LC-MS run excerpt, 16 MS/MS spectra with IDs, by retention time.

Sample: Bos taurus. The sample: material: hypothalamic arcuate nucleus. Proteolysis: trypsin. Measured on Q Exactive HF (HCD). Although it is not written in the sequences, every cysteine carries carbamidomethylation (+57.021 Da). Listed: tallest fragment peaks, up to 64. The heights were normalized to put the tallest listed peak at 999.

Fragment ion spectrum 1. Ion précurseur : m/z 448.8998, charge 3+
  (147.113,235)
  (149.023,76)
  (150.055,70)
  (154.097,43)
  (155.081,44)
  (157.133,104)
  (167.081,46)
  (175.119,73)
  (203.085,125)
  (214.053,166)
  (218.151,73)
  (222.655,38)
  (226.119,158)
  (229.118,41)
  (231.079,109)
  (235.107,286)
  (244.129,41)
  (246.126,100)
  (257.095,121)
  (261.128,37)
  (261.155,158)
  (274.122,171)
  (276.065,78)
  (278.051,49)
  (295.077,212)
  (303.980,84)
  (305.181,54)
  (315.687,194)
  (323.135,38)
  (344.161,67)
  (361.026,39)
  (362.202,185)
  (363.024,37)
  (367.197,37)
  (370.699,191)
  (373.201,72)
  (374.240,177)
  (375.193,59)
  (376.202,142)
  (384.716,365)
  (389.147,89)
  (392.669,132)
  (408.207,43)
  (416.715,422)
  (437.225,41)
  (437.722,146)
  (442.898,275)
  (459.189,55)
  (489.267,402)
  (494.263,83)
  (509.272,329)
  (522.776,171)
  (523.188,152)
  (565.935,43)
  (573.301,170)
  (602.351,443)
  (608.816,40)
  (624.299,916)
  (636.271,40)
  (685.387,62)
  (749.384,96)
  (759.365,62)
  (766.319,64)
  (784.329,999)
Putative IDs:
- QATGIEDGELRR (good, 90%)
Modified residues: none | Chemical formula: C54H93N19O21 | Calculated mass: 1343.6793 Da | Matched intensity: 13%
Peaks accounted for: 175.119 -> y1, 222.655 -> y3²⁺, 315.687 -> y5²⁺, 373.201 -> y6²⁺, 437.722 -> y7²⁺, 442.898 -> prec-H2O³⁺, 494.263 -> y8²⁺, 522.776 -> y9²⁺, 573.301 -> y10²⁺, 608.816 -> y11²⁺
Likely interfering peptide: M[+15.9949]M[+15.9949]LDLNK/2 at m/z 448.71, with 147.113 -> y1, 261.155 -> y2, 295.077 -> b2, 374.240 -> y3, 489.267 -> y4, 523.188 -> b4, 602.351 -> y5, 636.271 -> b5, 749.384 -> y6

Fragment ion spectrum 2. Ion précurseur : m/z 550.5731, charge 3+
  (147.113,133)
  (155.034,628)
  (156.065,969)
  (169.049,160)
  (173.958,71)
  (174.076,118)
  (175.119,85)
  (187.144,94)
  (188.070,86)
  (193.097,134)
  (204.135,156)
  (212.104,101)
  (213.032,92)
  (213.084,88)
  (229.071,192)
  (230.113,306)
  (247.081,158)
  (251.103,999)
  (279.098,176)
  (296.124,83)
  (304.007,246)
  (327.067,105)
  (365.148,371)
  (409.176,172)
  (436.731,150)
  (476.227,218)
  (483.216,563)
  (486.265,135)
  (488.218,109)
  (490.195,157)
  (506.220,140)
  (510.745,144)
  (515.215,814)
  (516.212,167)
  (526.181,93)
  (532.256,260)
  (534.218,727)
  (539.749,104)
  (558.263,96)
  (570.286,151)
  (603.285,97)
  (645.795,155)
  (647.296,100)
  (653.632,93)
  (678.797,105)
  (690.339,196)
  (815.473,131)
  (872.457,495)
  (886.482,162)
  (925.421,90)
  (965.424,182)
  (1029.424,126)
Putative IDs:
- DYQTLPDGHM[+15.9949]PGM[+15.9949]R (good, 90%)
Modified residues: oxidation on M10 and oxidation on M13 | Chemical formula: C68H104N20O24S2 | Calculated mass: 1648.6974 Da | Matched intensity: 30%
Peaks accounted for: 175.119 -> y1, 251.103 -> a2, 279.098 -> b2, 409.176 -> y7²⁺, 476.227 -> y4, 483.216 -> y9-CH4SO²⁺, 490.195 -> b4-H2O, 515.215 -> y9²⁺, 965.424 -> y9-CH4SO, 1029.424 -> y9

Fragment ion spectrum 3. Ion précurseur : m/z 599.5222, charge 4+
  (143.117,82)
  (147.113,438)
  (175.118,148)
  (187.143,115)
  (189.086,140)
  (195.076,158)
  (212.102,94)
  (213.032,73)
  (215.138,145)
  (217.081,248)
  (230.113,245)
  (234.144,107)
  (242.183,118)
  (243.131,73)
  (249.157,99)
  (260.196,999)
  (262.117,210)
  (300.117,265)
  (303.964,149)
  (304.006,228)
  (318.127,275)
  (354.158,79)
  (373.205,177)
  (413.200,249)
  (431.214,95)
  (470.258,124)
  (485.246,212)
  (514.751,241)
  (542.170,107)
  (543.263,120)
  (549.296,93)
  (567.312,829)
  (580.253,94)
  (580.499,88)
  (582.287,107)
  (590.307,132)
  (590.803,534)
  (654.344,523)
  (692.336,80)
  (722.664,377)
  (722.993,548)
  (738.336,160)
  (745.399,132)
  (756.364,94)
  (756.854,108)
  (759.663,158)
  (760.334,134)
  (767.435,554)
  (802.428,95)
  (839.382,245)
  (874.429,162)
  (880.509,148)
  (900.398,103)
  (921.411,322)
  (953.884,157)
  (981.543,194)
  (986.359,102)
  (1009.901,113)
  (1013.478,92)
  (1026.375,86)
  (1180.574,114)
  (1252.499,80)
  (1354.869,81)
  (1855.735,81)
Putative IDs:
- TQDECHIEMAPGSHAQEVDIK (good, 90%)
Modified residues: only the fixed ones | Chemical formula: C98H155N29O37S2 | Calculated mass: 2394.0580 Da | Matched intensity: 29%
Peaks accounted for: 147.113 -> y1, 212.102 -> b2-H2O, 230.113 -> b2, 260.196 -> y2, 542.170 -> internal-DECH, 582.287 -> y11-NH3²⁺, 590.803 -> y11²⁺, 722.664 -> y19³⁺, 722.993 -> y19³⁺+i, 756.364 -> y14²⁺, 802.428 -> y7, 1180.574 -> y11
Likely interfering peptide: SETILSPPPEK/2 at m/z 599.32, with 217.081 -> b2, 318.127 -> b3, 373.205 -> y3, 431.214 -> b4, 470.258 -> y4, 567.312 -> y5, 654.344 -> y6, 767.435 -> y7, 880.509 -> y8

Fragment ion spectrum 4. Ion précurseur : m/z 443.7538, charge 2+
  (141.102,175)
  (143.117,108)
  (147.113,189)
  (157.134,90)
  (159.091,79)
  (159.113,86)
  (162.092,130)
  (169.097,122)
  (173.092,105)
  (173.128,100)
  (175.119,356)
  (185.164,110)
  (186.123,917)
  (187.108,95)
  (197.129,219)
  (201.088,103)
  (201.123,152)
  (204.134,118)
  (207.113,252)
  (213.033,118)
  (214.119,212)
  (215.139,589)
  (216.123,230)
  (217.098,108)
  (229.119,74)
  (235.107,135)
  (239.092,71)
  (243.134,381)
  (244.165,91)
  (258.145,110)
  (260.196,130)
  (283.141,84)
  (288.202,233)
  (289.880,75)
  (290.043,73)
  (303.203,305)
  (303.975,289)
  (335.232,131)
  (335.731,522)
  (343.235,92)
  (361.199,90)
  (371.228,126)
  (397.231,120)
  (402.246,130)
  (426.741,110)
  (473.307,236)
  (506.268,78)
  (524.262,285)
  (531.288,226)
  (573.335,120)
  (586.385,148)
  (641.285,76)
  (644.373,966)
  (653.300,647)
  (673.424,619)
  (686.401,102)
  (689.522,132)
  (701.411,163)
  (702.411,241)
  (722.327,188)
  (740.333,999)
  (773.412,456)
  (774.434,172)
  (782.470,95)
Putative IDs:
- LEIENLR (firm, 98%)
Modified residues: none | Chemical formula: C38H67N11O13 | Calculated mass: 885.4920 Da | Matched intensity: 24%
Peaks accounted for: 175.119 -> y1, 215.139 -> a2, 243.134 -> b2, 288.202 -> y2, 402.246 -> y3, 531.288 -> y4, 644.373 -> y5, 773.412 -> y6

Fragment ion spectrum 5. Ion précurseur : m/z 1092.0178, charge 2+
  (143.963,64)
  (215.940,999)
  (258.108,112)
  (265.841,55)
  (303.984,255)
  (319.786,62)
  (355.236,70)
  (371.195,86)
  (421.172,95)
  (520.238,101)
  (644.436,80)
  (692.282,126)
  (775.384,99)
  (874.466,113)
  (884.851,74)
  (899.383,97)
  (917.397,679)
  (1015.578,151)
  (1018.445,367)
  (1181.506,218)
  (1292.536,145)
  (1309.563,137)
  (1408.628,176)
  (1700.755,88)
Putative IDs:
- ILQEYQVQYTPQGDSDNGK (good, 90%)
Modified residues: none | Chemical formula: C94H143N25O35 | Calculated mass: 2182.0178 Da | Matched intensity: 59%
Peaks accounted for: 258.108 -> internal-QE, 355.236 -> b3, 371.195 -> internal-LQE, 421.172 -> internal-QEY, 520.238 -> y5, 692.282 -> y7, 775.384 -> b6, 874.466 -> b7, 899.383 -> y9-H2O, 917.397 -> y9, 1018.445 -> y10, 1181.506 -> y11, 1292.536 -> y12-NH3, 1309.563 -> y12, 1408.628 -> y13

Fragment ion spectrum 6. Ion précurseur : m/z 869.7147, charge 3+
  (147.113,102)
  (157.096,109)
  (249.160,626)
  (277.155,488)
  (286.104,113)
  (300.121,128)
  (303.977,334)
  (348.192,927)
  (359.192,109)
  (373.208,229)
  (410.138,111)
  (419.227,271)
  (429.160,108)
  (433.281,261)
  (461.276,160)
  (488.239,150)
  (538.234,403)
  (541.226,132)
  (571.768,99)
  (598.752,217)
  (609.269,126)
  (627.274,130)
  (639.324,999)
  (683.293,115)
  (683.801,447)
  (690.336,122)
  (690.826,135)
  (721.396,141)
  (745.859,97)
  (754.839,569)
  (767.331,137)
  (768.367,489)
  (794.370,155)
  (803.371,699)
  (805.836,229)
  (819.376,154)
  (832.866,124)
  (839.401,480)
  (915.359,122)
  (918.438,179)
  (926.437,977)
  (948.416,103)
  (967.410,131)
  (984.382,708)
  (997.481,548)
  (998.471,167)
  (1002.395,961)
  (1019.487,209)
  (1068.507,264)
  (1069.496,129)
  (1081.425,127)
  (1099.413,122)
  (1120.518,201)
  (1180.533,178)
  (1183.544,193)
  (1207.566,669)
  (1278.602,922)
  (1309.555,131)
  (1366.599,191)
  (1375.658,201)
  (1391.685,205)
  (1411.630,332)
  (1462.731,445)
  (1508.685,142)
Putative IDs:
- DSTAACHTASPPPMDAASAEPYGFR (good, 90%)
Modified residues: only the fixed ones | Chemical formula: C110H163N31O39S2 | Calculated mass: 2606.1166 Da | Matched intensity: 47%
Peaks accounted for: 286.104 -> b3-H2O, 538.234 -> internal-PPPMD, 541.226 -> b11-H2O²⁺, 598.752 -> b12²⁺, 609.269 -> internal-PPPMDA, 639.324 -> y5, 754.839 -> y14²⁺, 768.367 -> y6, 794.370 -> y15-H2O²⁺, 803.371 -> y15²⁺, 805.836 -> b16²⁺, 839.401 -> y7, 915.359 -> b9, 926.437 -> y8, 984.382 -> b10-H2O, 997.481 -> y9, 1002.395 -> b10, 1068.507 -> y10, 1081.425 -> b11-H2O, 1183.544 -> y11, 1411.630 -> y13, 1508.685 -> y14
Likely interfering peptide: YIAIASTTVETTDPEK/2 at m/z 869.94, with 147.113 -> y1, 277.155 -> b2, 348.192 -> b3, 373.208 -> y3, 461.276 -> b4, 488.239 -> y4, 819.376 -> y7, 918.438 -> y8, 1019.487 -> y9, 1207.566 -> y11, 1278.602 -> y12, 1391.685 -> y13, 1462.731 -> y14

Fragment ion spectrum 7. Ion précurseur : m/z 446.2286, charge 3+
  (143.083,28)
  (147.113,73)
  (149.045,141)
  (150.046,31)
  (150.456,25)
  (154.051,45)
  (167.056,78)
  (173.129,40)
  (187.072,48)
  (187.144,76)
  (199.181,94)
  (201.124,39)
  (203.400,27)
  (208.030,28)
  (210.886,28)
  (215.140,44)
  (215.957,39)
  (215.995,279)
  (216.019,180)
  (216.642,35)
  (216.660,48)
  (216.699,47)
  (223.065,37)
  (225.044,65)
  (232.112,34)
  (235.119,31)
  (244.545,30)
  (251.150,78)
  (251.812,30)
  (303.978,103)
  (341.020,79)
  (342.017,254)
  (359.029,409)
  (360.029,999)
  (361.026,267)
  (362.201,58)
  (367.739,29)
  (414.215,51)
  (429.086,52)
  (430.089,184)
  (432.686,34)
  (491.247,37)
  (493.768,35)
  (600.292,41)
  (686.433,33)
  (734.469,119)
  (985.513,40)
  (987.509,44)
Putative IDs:
- LHYWFVESQK (good, 90%)
Modified residues: none | Chemical formula: C65H89N15O16 | Calculated mass: 1335.6612 Da | Matched intensity: 7%
Peaks accounted for: 147.113 -> y1, 251.150 -> b2, 362.201 -> y3, 414.215 -> b3, 491.247 -> y4, 600.292 -> b4

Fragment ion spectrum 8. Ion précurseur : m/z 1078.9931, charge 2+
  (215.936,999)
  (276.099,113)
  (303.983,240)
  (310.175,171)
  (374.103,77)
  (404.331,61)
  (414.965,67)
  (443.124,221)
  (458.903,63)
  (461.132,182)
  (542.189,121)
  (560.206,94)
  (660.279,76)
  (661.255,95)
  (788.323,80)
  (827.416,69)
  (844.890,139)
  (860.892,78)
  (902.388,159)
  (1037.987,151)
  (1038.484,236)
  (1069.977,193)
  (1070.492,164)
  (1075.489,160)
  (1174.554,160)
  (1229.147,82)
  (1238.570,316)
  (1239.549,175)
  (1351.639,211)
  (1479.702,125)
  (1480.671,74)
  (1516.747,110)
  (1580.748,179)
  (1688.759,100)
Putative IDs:
- QM[+15.9949]DSVTQLYTM[+15.9949]TSSLEYK (good, 90%)
Modified residues: oxidation on M2 and oxidation on M11 | Chemical formula: C91H145N21O35S2 | Calculated mass: 2155.9653 Da | Matched intensity: 49%
Peaks accounted for: 276.099 -> b2, 310.175 -> y2, 374.103 -> b3-NH3, 461.132 -> b4-NH3, 560.206 -> b5-NH3, 660.279 -> b6-H2O, 661.255 -> b6-NH3, 788.323 -> b7-H2O, 827.416 -> y7, 902.388 -> b8-NH3, 1069.977 -> prec-H2O²⁺, 1070.492 -> prec-NH3²⁺, 1075.489 -> y9, 1174.554 -> y10-CH4SO, 1238.570 -> y10, 1351.639 -> y11, 1479.702 -> y12, 1516.747 -> y13-CH4SO, 1580.748 -> y13

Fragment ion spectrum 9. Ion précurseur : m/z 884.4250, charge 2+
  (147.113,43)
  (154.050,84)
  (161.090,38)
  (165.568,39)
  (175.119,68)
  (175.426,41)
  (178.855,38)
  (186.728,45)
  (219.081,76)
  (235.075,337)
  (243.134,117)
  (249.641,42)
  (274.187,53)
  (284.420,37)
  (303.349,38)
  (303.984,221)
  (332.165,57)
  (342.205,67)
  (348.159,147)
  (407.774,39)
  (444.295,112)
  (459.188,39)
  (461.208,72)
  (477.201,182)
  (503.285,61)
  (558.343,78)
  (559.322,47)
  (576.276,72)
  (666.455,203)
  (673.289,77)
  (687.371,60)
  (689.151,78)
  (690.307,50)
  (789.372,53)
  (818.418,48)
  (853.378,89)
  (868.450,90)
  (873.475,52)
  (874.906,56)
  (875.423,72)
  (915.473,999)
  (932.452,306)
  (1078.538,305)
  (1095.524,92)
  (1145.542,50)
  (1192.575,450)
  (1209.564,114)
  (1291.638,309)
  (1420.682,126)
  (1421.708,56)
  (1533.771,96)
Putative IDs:
- SM[+15.9949]LEVNYPMENGIVR (firm, 99%)
Modified residues: oxidation on M2 | Chemical formula: C75H122N20O25S2 | Calculated mass: 1766.8331 Da | Matched intensity: 65%
Peaks accounted for: 175.119 -> y1, 235.075 -> b2, 243.134 -> internal-LE, 274.187 -> y2, 342.205 -> internal-LEV, 348.159 -> b3, 444.295 -> y4, 459.188 -> b4-H2O, 477.201 -> b4, 558.343 -> y5, 576.276 -> b5, 673.289 -> b6-NH3, 687.371 -> y6, 690.307 -> b6, 789.372 -> b7-CH4SO, 818.418 -> y7, 853.378 -> b7, 875.423 -> prec-H2O²⁺, 915.473 -> y8, 1078.538 -> y9, 1192.575 -> y10, 1291.638 -> y11, 1420.682 -> y12, 1533.771 -> y13

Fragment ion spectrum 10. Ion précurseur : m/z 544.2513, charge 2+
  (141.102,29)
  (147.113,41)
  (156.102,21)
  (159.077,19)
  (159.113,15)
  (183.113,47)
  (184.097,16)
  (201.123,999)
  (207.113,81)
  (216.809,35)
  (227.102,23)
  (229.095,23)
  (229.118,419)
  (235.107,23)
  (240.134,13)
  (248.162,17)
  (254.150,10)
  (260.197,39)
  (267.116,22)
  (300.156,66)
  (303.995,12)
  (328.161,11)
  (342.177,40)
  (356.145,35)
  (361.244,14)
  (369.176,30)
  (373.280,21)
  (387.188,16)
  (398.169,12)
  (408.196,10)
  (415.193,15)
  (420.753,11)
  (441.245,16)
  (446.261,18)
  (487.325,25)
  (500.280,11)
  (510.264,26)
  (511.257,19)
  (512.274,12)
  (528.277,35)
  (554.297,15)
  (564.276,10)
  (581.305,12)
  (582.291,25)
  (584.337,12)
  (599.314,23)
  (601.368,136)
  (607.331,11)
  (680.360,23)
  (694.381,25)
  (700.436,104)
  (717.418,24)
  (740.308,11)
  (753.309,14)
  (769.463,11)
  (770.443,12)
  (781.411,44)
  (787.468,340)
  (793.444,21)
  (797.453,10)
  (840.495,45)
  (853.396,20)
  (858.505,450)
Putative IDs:
- SFLDDFESK (good, 90%)
Modified residues: none | Chemical formula: C49H70N10O18 | Calculated mass: 1086.4870 Da | Matched intensity: 5%
Peaks accounted for: 147.113 -> y1, 207.113 -> a2, 235.107 -> b2, 510.264 -> y4, 740.308 -> y6, 853.396 -> y7
Likely interfering peptide: DLASVNNLLK/2 at m/z 543.81, with 229.118 -> b2, 260.197 -> y2, 300.156 -> b3, 373.280 -> y3, 387.188 -> b4, 487.325 -> y4, 601.368 -> y5, 700.436 -> y6, 787.468 -> y7, 858.505 -> y8

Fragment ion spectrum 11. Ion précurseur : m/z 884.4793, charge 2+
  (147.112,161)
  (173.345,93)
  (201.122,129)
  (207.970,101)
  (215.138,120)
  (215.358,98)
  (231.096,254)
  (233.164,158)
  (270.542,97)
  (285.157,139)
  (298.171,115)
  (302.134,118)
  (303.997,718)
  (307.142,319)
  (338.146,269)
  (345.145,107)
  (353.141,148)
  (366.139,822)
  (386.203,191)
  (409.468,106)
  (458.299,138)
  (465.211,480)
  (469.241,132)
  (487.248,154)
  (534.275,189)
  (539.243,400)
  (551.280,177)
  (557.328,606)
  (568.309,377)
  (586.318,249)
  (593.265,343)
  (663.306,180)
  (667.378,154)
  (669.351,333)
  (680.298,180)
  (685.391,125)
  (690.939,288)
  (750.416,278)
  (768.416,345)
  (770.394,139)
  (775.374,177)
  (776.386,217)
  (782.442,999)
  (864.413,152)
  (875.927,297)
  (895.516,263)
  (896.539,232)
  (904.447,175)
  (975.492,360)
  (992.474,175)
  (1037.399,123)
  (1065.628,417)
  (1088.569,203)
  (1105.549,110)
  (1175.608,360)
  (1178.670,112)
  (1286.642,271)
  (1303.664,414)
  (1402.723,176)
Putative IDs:
- TEASGGSLGLLPQPALEK (good, 90%)
Modified residues: none | Chemical formula: C77H130N20O27 | Calculated mass: 1766.9414 Da | Matched intensity: 21%
Peaks accounted for: 147.112 -> y1, 231.096 -> b2, 302.134 -> b3, 557.328 -> y5, 667.378 -> y6-H2O, 685.391 -> y6, 782.442 -> y7, 895.516 -> y8, 1065.628 -> y10

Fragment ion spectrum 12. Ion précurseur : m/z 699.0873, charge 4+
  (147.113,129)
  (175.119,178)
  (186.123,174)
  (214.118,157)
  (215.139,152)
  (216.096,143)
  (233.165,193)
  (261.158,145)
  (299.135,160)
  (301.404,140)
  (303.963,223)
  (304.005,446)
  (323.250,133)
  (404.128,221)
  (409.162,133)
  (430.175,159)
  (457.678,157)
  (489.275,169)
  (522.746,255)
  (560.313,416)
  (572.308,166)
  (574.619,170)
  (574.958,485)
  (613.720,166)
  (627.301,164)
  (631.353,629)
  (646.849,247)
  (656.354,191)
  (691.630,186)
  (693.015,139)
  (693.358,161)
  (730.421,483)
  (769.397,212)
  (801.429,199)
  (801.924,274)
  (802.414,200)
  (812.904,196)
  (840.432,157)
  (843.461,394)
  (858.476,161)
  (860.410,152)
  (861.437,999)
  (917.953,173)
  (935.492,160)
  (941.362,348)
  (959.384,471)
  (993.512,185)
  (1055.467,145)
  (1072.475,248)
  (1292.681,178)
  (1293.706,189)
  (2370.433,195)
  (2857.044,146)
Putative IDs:
- LGDHGYDNSLPSMNPFLAAHGPAFHK (good, 90%)
Modified residues: none | Chemical formula: C126H181N35O36S | Calculated mass: 2792.3129 Da | Matched intensity: 30%
Peaks accounted for: 147.113 -> y1, 430.175 -> internal-PSMN, 574.619 -> y16³⁺, 646.849 -> y12²⁺, 656.354 -> y6, 769.397 -> y14²⁺, 812.904 -> y15²⁺, 861.437 -> y16²⁺, 935.492 -> y9, 941.362 -> b9-H2O, 959.384 -> b9, 1072.475 -> b10, 1292.681 -> y12
Likely interfering peptide: DDDTNFHM[+15.9949]DFIVAASNLR/3 at m/z 699.65, with 175.119 -> y1, 489.275 -> y4, 560.313 -> y5, 631.353 -> y6, 730.421 -> y7

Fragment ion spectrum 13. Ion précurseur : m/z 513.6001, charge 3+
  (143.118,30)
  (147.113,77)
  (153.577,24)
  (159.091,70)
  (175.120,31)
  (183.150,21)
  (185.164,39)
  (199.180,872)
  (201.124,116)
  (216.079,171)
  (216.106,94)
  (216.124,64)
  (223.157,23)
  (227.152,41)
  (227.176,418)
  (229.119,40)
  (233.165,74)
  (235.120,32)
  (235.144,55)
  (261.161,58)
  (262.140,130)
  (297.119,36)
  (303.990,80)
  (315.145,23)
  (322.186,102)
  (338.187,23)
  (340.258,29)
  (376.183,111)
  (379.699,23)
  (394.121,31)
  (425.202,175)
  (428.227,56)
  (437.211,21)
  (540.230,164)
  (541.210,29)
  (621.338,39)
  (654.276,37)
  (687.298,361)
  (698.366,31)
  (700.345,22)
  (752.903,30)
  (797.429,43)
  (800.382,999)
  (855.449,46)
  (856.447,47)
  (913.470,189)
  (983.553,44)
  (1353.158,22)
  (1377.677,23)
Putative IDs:
- QQGAWLPHIADFR (good, 90%)
Modified residues: none | Chemical formula: C71H103N21O18 | Calculated mass: 1537.7790 Da | Matched intensity: 9%
Peaks accounted for: 159.091 -> imm. W, 175.120 -> y1, 297.119 -> b3-NH3, 322.186 -> y2, 379.699 -> y6²⁺, 428.227 -> y7²⁺, 437.211 -> y3, 621.338 -> y5, 855.449 -> y7, 856.447 -> y7+i

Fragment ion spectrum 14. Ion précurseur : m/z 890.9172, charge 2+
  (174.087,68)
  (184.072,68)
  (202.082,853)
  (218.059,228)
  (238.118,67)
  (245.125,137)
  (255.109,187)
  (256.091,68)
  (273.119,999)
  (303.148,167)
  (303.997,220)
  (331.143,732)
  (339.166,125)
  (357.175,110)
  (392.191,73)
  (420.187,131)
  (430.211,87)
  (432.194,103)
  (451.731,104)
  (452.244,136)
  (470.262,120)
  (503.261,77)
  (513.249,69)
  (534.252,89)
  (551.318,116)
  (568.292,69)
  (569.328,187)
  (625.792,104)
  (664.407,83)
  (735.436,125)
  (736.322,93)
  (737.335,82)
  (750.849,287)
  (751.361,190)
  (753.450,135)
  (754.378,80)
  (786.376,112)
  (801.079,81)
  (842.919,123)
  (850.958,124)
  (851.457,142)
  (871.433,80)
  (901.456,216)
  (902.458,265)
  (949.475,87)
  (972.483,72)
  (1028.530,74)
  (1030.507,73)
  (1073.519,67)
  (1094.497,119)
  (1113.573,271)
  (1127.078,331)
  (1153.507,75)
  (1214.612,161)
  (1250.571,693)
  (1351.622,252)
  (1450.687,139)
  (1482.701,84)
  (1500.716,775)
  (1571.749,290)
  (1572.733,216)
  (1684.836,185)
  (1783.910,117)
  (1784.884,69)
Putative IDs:
- CGIVTPGDDFLCLEGK (good, 90%)
Modified residues: only the fixed ones | Chemical formula: C76H121N19O26S2 | Calculated mass: 1779.8172 Da | Matched intensity: 21%
Peaks accounted for: 218.059 -> b2, 303.148 -> a3, 331.143 -> b3, 430.211 -> b4, 513.249 -> b5-H2O, 625.792 -> y11²⁺, 1250.571 -> y11, 1351.622 -> y12, 1450.687 -> y13
Likely interfering peptide: NSAFPTGTIVLAPSGWTTHSISNGEK/3 at m/z 891.45, with 202.082 -> b2, 273.119 -> b3, 420.187 -> b4, 534.252 -> y5, 1073.519 -> y10, 1500.716 -> y14, 1571.749 -> y15, 1684.836 -> y16

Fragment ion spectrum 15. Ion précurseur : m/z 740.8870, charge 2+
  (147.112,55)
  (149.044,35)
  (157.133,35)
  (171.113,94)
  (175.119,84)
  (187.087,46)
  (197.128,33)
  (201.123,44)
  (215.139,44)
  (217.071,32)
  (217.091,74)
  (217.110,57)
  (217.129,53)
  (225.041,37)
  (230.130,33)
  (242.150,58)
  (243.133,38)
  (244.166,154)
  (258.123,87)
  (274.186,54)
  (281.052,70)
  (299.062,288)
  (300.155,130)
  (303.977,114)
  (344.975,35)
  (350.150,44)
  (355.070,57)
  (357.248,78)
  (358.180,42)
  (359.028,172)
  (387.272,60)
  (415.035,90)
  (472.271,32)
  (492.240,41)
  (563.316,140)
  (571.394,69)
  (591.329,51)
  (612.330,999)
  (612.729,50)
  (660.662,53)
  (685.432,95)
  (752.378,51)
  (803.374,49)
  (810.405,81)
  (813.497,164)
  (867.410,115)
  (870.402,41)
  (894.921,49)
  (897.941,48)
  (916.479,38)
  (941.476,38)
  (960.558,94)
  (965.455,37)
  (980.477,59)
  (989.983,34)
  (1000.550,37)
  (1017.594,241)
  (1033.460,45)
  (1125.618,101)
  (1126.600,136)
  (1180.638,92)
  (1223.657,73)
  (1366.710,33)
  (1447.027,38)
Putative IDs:
- AWPPILDTDDLPK (firm, 99%)
Modified residues: none | Chemical formula: C69H105N15O21 | Calculated mass: 1479.7609 Da | Matched intensity: 31%
Peaks accounted for: 147.112 -> y1, 230.130 -> a2, 244.166 -> y2, 258.123 -> b2, 357.248 -> y3, 472.271 -> y4, 612.330 -> y11²⁺, 803.374 -> y7, 916.479 -> y8, 1126.600 -> y10, 1223.657 -> y11
Likely interfering peptide: LGEYGFQNALIVR/2 at m/z 740.40, with 171.113 -> b2, 175.119 -> y1, 274.186 -> y2, 300.155 -> b3, 387.272 -> y3, 571.394 -> y5, 685.432 -> y6, 813.497 -> y7, 960.558 -> y8, 1366.710 -> y12

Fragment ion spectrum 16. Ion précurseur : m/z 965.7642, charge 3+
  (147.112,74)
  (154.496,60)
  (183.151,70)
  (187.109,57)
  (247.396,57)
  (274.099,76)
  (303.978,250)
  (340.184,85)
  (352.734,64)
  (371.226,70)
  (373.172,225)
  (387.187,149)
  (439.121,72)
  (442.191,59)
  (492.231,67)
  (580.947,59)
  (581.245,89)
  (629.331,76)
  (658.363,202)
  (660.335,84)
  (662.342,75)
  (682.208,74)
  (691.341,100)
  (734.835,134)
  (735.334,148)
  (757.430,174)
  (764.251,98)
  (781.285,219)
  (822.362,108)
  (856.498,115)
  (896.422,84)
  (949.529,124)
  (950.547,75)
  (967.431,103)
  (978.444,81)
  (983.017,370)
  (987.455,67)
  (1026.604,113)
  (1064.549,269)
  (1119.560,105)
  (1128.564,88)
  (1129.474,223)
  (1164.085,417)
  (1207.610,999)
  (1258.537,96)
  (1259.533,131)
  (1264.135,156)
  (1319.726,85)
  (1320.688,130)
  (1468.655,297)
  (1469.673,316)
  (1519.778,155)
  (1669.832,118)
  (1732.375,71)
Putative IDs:
- CDYENVPTTVFTPLEYGSCGLSEEK (good, 90%)
Modified residues: only the fixed ones | Chemical formula: C125H187N29O46S2 | Calculated mass: 2894.2626 Da | Matched intensity: 26%
Peaks accounted for: 147.112 -> y1, 340.184 -> internal-PLE, 387.187 -> y3-H2O, 439.121 -> b3, 492.231 -> y4, 662.342 -> y6, 682.208 -> b5, 734.835 -> y13²⁺, 735.334 -> y13²⁺+i, 764.251 -> b6-NH3, 781.285 -> b6, 822.362 -> y7, 1129.474 -> y10, 1258.537 -> y11, 1259.533 -> y11+i, 1468.655 -> y13